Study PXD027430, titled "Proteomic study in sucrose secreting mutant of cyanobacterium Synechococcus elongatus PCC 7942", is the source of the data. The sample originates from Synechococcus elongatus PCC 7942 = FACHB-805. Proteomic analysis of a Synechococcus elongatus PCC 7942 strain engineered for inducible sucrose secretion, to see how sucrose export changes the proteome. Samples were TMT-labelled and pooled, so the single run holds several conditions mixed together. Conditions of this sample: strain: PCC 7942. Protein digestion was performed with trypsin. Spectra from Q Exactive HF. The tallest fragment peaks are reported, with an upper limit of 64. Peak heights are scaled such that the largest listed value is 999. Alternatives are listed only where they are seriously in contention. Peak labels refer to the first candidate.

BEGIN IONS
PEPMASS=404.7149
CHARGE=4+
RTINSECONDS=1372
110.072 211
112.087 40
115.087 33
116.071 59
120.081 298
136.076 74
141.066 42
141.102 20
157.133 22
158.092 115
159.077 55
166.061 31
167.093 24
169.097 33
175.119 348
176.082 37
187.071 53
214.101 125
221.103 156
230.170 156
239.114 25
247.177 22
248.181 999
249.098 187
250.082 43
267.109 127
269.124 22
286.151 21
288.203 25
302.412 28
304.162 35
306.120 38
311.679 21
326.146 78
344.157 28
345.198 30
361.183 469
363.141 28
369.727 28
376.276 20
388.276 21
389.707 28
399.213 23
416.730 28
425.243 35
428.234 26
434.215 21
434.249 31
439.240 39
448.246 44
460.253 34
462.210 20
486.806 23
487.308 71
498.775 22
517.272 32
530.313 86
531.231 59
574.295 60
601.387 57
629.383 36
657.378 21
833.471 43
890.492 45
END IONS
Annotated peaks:
| m/z | ion |
|---|---|
| 175.119 | y1 +R |
| 304.162 | y2 +E |
| 361.183 | y3 +G |
| 460.253 | y4 +V |
| 517.272 | y5 +G |
| 574.295 | y6 +G |
| 448.246 | b7++ |
| 158.092 | y1-NH3 |
| 286.151 | y2-H2O |
| 344.157 | y3-NH3 |
| 389.707 | b6-H2O++ |
| 439.240 | b7-H2O++ |
| 110.072 | H immonium |
| 112.087 | R-NH3 immonium |
| 120.081 | F immonium |
| 230.170 | cleaved tag |
Possible sequences:
1. (+229.16)-EHGGVSVFGGVGER 99%
Molecular formula: C67[13C]4H111N20[15N]O22; Calculated mass: 1614.8317 Da; Intensity explained: 38%; Cleavages seen: 7 of 13; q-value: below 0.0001; Protein: ATP synthase subunit beta (atpD, Q31KS4); Position in protein: 182-195; Protein's organism: Synechococcus elongatus; Observed mass: 1614.830 Da